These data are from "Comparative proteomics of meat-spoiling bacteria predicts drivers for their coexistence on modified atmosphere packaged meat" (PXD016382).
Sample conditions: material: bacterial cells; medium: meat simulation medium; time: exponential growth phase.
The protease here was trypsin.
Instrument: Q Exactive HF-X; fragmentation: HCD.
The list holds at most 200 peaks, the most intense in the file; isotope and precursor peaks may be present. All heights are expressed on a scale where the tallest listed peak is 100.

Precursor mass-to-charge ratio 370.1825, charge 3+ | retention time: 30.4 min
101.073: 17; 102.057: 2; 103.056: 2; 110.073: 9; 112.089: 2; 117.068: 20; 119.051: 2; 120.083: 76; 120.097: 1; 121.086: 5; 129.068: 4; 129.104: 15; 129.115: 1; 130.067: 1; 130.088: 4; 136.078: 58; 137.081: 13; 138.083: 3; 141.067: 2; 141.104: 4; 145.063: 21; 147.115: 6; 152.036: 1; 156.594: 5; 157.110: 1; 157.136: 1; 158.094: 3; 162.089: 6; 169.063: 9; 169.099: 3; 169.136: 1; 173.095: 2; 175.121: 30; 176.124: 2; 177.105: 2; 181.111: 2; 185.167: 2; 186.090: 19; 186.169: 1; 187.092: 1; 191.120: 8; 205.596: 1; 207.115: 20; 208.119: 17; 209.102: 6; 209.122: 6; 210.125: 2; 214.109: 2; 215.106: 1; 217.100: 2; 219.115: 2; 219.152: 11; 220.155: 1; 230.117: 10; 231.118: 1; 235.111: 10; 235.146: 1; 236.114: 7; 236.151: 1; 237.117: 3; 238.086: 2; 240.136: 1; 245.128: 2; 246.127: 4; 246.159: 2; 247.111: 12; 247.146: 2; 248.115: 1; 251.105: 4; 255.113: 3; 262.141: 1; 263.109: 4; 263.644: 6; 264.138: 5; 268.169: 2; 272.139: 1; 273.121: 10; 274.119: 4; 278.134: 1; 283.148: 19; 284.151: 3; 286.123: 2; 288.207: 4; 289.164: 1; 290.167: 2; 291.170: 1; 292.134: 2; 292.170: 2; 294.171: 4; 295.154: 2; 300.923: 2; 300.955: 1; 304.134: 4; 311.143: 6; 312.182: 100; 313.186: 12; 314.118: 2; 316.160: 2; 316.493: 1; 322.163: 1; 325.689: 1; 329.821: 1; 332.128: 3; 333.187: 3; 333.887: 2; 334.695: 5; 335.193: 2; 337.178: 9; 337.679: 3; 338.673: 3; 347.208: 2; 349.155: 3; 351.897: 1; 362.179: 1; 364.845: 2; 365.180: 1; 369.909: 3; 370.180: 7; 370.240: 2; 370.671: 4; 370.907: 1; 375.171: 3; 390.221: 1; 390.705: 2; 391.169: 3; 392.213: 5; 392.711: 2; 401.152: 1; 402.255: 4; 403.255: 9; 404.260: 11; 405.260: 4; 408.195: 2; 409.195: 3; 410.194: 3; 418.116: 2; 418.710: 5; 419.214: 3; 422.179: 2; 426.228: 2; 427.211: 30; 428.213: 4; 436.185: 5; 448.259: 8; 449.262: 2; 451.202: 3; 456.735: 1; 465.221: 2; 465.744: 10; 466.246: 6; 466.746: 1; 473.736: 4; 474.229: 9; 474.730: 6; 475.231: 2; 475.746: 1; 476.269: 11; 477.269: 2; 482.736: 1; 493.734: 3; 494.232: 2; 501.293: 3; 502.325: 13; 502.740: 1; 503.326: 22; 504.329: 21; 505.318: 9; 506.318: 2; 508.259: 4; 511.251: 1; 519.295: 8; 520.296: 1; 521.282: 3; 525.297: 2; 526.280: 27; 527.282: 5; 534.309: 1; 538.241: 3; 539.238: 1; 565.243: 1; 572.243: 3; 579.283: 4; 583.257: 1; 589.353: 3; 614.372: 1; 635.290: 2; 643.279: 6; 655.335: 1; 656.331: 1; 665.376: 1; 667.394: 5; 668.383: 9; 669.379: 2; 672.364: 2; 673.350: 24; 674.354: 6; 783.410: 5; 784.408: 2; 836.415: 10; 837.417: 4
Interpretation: SGQYFVN[Deamidated]HR (0.99)
Mods: deamidation on N7
Chemical formula: C49H69N15O15
Monoisotopic mass: 1107.5098 Da
Cleavages seen: 8 of 8
Measured neutral mass: 1107.526 Da
Residues the ladder does not order: none
Fragment matches:
| m/z | ion |
|---|---|
| 175.121 | y1 +R |
| 312.182 | y2 +H |
| 156.594 | y2^2 |
| 427.211 | y3 +N[Deamidated] |
| 214.109 | y3^2 |
| 526.280 | y4 +V |
| 263.644 | y4^2 |
| 673.350 | y5 +F |
| 337.178 | y5^2 |
| 836.415 | y6 +Y |
| 418.710 | y6^2 |
| 322.163 | y7^3 +Q |
| 511.251 | y8^2 +G |
| 145.063 | b2 +SG |
| 273.121 | b3 +Q |
| 436.185 | b4 +Y |
| 583.257 | b5 +F |
| 157.110 | y1-18 |
| 158.094 | y1-17 |
| 294.171 | y2-18 |
| 295.154 | y2-17 |
| 205.596 | y3-17^2 |
| 410.194 | y6-17^2 |
| 474.229 | y7-17^2 |
| 502.740 | y8-17^2 |
| 255.113 | b3-18 |
| 565.243 | b5-18 |
| 117.068 | a2 |
| 245.128 | a3 |
| 408.195 | a4 |
| 370.180 | precursor^3 |
| 186.090 | int. GQ |
| 215.106 | int. VN[Deamidated] |
| 219.152 | int. FV-28 |
| 247.146 | int. FV |
| 264.138 | int. QY-28 |
| 283.148 | int. YF-28 |
| 292.134 | int. QY |
| 311.143 | int. YF |
| 349.155 | int. GQY |
| 101.073 | immonium Q |
| 110.073 | immonium H |
| 112.089 | immonium R-17 |
| 120.083 | immonium F |
| 129.115 | immonium R |
| 136.078 | immonium Y |
| 121.086 | immonium F iso1 |
| 137.081 | immonium Y iso1 |
| 138.083 | immonium Y iso2 |
| 176.124 | y1 iso1 |
| 187.092 | int. GQ iso1 |
| 220.155 | int. FV-28 iso1 |
| 284.151 | int. YF-28 iso1 |
| 313.186 | y2 iso1 |
| 337.679 | y5^2 iso1 |
| 419.214 | y6^2 iso1 |
| 428.213 | y3 iso1 |
| 474.730 | y7-17^2 iso1 |
| 475.231 | y7-17^2 iso2 |
| 527.282 | y4 iso1 |
| 674.354 | y5 iso1 |
| 837.417 | y6 iso1 |